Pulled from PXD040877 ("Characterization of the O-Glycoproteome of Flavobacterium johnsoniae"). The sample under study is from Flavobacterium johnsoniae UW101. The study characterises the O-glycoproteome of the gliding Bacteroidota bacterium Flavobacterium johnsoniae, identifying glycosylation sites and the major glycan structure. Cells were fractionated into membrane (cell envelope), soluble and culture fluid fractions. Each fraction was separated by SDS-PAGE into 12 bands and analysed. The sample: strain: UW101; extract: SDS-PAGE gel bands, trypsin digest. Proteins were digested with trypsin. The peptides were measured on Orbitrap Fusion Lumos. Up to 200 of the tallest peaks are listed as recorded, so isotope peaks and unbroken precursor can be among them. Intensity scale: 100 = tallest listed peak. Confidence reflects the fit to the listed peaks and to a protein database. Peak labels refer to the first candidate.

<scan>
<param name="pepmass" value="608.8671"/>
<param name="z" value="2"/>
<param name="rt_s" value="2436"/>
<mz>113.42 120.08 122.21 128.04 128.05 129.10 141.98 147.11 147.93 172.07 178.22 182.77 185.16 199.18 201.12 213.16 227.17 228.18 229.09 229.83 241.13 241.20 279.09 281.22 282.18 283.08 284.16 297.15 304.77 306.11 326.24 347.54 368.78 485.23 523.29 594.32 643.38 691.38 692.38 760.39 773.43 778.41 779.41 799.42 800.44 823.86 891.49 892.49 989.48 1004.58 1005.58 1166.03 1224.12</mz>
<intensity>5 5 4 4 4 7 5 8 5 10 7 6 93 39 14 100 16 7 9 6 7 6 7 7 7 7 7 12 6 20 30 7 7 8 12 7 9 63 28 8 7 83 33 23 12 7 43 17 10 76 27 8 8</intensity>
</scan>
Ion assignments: {"147.11": "y1 +K", "523.29": "y4 +QTF", "594.32": "y5 +A", "691.38": "y6 +P", "778.41": "y7 +S", "891.49": "y8 +L", "1004.58": "y9 +L", "213.16": "b2 +IV", "326.24": "b3 +L", "129.10": "y1-H2O", "760.39": "y7-H2O", "185.16": "a2", "199.18": "int(LL-CO)", "201.12": "int(LS)", "227.17": "int(LL)", "297.15": "int(PAQ)", "120.08": "immonium F", "692.38": "y6 isotope", "779.41": "y7 isotope", "892.49": "y8 isotope", "1005.58": "y9 isotope"}
Putative IDs:
* IVLLSPAQTFK	secure, 99%
PTMs: none; Chemical formula: C58H97N13O15; Monoisotopic mass: 1215.7227 Da; Intensity explained: 74%; Protein's organism: Flavobacterium johnsoniae; Residues whose order the peaks leave open: I1-V2, Q8-F10